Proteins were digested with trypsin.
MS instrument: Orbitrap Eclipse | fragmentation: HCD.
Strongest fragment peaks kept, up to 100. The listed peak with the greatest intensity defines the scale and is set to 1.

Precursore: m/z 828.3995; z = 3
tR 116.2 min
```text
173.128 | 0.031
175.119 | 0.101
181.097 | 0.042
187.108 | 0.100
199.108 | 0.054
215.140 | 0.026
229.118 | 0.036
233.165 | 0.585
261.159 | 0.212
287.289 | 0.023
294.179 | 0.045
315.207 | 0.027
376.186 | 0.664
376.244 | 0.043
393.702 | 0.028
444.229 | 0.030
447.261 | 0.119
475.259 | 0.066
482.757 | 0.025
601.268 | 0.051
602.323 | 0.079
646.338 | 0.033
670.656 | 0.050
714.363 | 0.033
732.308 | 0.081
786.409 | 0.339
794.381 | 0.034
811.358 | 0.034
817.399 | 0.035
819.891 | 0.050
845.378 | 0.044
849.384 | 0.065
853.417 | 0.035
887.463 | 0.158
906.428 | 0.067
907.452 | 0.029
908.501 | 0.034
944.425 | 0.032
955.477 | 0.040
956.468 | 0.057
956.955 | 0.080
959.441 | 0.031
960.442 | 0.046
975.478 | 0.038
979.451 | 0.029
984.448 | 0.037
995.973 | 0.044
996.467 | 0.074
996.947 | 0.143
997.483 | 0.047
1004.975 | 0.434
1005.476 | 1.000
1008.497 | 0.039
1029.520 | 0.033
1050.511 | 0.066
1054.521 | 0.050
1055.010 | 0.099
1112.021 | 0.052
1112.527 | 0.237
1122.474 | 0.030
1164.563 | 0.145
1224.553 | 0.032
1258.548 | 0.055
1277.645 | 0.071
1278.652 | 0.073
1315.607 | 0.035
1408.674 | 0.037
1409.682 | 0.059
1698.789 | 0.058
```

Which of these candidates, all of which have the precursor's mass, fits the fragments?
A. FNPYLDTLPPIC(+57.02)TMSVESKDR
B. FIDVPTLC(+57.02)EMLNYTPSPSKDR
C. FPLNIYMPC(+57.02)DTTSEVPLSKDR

Choice B (FIDVPTLC(+57.02)EMLNYTPSPSKDR).

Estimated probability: 99%
Explained peaks: 175.12 (y1), 602.32 (y5), 786.41 (y7), 393.70 (y7^2), 887.46 (y8), 444.23 (y8^2), 1050.51 (y9), 1164.56 (y10), 1277.65 (y11), 1408.67 (y12), 849.38 (y14^2), 1004.98 (y17^2), 1054.52 (y18^2), 1112.02 (y19^2), 261.16 (b2), 376.19 (b3), 475.26 (b4), 995.97 (y17-H2O^2), 996.47 (y17-NH3^2), 233.17 (a2), 447.26 (a4), 181.10 (int(PT-H2O)), 199.11 (int(PT)), 215.14 (int(TL)), 229.12 (int(ID)), 732.31 (int(PTLC(+57.02)EM)), 1005.48 (y17^2 M+1), 1278.65 (y11 M+1), 1409.68 (y12 M+1)